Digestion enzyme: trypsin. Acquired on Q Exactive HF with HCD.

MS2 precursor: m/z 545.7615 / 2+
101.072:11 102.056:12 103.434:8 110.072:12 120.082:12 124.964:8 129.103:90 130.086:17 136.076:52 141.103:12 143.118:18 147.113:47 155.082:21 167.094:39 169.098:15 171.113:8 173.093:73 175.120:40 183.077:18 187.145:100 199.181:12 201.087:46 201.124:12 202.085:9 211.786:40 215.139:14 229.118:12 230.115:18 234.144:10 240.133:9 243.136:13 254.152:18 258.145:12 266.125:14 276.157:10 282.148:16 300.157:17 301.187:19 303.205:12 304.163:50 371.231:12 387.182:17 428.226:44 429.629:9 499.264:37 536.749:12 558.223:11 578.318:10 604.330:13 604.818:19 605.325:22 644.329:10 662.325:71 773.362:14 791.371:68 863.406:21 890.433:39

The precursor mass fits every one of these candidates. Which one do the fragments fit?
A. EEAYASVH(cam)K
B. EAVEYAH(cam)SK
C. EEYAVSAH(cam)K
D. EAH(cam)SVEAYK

(B)

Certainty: 0.90
Assigned peaks:
102.056  a1
110.072  imm. H
129.103  y1-H2O
130.086  y1-NH3
136.076  imm. Y
143.118  internal AV-CO
147.113  y1
171.113  internal AV
173.093  a2
183.077  b2-H2O
201.087  b2
201.124  internal VE-CO
229.118  internal VE
234.144  y2
266.125  internal AH(cam)
282.148  b3-H2O
300.157  b3
387.182  y6-H2O^2
428.226  y3
499.264  y4
662.325  y5
773.362  y6-H2O
791.371  y6
890.433  y7